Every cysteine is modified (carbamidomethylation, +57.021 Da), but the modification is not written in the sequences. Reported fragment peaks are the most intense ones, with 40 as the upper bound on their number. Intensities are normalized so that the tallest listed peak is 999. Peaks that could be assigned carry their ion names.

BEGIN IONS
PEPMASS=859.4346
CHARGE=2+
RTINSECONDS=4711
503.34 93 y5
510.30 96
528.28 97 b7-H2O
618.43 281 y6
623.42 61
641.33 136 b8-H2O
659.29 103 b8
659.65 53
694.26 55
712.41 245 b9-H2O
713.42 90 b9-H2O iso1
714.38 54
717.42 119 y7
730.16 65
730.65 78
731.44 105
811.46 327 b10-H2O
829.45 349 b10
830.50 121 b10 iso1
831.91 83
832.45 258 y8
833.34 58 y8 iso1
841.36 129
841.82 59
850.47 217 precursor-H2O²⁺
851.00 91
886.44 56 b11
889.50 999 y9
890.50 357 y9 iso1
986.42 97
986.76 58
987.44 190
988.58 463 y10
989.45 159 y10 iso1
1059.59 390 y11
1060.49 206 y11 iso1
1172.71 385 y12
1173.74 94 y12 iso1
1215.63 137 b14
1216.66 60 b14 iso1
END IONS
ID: SGAGSSVLAVGDVDSGAIR (0.90)
Mods: none
Elemental formula: C70H120N22O28
Monoisotopic mass: 1716.8642 Da
Precursor error: -5.6 ppm
Cleavages seen: 8 of 18
Organism: Prymnesium parvum
Precursor neutral mass: 1716.855 Da
Order taken from the database: S1-V7, S15-R19

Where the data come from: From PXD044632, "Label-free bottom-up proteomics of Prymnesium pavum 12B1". The sample was taken from Prymnesium parvum. The protease used was trypsin. Spectra were recorded on Orbitrap Fusion using CID fragmentation. Fragment tolerance: 0.5 m/z.